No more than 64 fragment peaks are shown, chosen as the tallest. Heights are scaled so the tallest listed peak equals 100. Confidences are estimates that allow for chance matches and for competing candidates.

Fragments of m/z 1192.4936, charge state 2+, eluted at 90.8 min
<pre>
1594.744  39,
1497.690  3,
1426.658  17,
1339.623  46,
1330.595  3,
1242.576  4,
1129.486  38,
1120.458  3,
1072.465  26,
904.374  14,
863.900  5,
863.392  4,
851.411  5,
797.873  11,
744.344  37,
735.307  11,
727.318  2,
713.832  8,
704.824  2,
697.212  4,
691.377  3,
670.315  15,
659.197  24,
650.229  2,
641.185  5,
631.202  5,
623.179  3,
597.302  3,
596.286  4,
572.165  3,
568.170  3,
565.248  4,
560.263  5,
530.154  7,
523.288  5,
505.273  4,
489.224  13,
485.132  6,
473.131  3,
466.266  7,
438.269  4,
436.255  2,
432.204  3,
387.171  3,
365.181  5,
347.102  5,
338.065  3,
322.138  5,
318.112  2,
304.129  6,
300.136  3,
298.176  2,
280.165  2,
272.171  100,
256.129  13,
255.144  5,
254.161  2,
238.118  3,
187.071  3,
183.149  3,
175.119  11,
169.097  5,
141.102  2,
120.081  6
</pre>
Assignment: SSFC[Trioxidation]GEMPASPLGPAC[Carbamidomethyl]PSAGC[Carbamidomethyl]PR [0.90]
Elemental formula: C96H150N28O35S4 | Matched intensity: 89%
Marked peaks:
<pre>
1594.744  39 [y16],
1497.690  3 [y15],
1426.658  17 [y14],
1339.623  46 [y13],
1330.595  3 [unknown],
1242.576  4 [y12],
1129.486  38 [y11],
1120.458  3 [unknown],
1072.465  26 [y10],
904.374  14 [y8],
863.900  5 [y17++ 13C],
863.392  4 [y17++],
851.411  5 [unknown],
797.873  11 [y16++],
744.344  37 [y7],
735.307  11 [unknown],
727.318  2 [y7-NH3],
713.832  8 [y14++],
704.824  2 [y14-H2O++],
697.212  4 [unknown],
691.377  3 [unknown],
670.315  15 [y13++],
659.197  24 [b6],
650.229  2 [unknown],
641.185  5 [b6-H2O],
631.202  5 [a6],
623.179  3 [unknown],
597.302  3 [unknown],
596.286  4 [internal PLGPAC[Carbamidomethyl]],
572.165  3 [unknown],
568.170  3 [unknown],
565.248  4 [y11++],
560.263  5 [y5],
530.154  7 [b5],
523.288  5 [internal PASPLG],
505.273  4 [unknown],
489.224  13 [y4],
485.132  6 [internal FC[Trioxidation]GE],
473.131  3 [b4],
466.266  7 [internal PASPL],
438.269  4 [unknown],
436.255  2 [internal PLGPA],
432.204  3 [y3],
387.171  3 [internal MPAS],
365.181  5 [unknown],
347.102  5 [unknown],
338.065  3 [internal C[Trioxidation]GE],
322.138  5 [b3],
318.112  2 [internal GEM],
304.129  6 [b3-H2O],
300.136  3 [internal MPA],
298.176  2 [internal SPL],
280.165  2 [internal SPL-H2O],
272.171  100 [y2],
256.129  13 [internal PAS],
255.144  5 [y2-NH3],
254.161  2 [y2-H2O],
238.118  3 [internal PAS-H2O],
187.071  3 [internal GE],
183.149  3 [unknown],
175.119  11 [y1],
169.097  5 [internal PA],
141.102  2 [internal PA-CO],
120.081  6 [Imm-F]
</pre>

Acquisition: The sample material stems from Homo sapiens. Sample details: strain: HEK 293 Jump In T-REx; material: cells; genotype: overexpression of strep-HA-tagged SLC15A3; treatment: doxycycline induction; dose: 1 µg/mL doxycycline; time: 24 h induction; medium: high-glucose DMEM with 10% FBS; extract: StrepTactin affinity purification. Digest: trypsin. Spectra from Q Exactive, fragmentation method HCD.